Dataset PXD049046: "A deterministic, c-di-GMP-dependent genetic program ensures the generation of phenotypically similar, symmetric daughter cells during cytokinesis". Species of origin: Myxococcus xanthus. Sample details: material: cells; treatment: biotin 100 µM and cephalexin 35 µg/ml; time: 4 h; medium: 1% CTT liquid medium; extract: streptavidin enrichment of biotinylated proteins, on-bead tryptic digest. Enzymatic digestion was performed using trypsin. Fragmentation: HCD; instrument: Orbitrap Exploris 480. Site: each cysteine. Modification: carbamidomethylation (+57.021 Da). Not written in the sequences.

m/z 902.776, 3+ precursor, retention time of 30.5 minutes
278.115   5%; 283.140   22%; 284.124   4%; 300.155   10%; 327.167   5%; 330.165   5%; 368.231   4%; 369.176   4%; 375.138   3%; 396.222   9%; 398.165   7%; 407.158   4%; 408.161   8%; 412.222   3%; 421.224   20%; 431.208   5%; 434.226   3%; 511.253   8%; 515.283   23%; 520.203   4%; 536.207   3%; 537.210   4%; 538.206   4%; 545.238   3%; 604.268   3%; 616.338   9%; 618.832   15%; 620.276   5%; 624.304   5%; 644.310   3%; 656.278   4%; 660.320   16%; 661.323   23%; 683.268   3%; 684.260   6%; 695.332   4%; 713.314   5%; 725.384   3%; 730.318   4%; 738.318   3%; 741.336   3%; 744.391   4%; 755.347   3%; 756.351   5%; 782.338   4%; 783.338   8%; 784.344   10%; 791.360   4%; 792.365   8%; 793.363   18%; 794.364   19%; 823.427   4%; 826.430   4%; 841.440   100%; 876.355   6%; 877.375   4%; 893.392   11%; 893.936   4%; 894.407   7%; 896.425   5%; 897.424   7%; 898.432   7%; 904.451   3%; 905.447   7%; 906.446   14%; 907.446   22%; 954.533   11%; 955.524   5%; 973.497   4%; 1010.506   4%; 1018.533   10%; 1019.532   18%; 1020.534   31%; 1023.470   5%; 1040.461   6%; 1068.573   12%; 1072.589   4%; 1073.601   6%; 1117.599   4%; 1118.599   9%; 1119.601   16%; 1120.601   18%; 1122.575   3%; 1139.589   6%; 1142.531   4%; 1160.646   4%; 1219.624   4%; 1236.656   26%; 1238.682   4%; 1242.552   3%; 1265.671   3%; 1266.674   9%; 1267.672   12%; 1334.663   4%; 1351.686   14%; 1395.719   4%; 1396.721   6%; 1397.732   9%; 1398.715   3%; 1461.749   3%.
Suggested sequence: AVEMNANYFTTIDPANLPQTPAEAK - 99%
Matched intensity: 42%
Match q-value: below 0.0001
Precursor neutral mass: 2705.306 Da
Residues whose order the peaks leave open: A1-E3, M4-N5, A6-N7, P21-K25
Ion assignments:
- 515.283: y5
- 616.338: y6
- 744.391: y7
- 841.440: y8
- 421.224: y8++
- 954.533: y9
- 1068.573: y10
- 1139.589: y11
- 1236.656: y12
- 618.832: y12++
- 1351.686: y13
- 300.155: b3
- 545.238: b5
- 730.318: b7
- 893.392: b8
- 1040.461: b9
- 1242.552: b11
- 330.165: y3-NH3
- 823.427: y8-H2O
- 412.222: y8-H2O++
- 1122.575: y11-NH3
- 1219.624: y12-NH3
- 1334.663: y13-NH3
- 876.355: b8-NH3
- 283.140: PAN internal
- 284.124: DPA internal
- 327.167: PQT internal
- 369.176: PAEA internal
- 396.222: PANL internal
- 398.165: DPAN internal
- 624.304: PQTPAE internal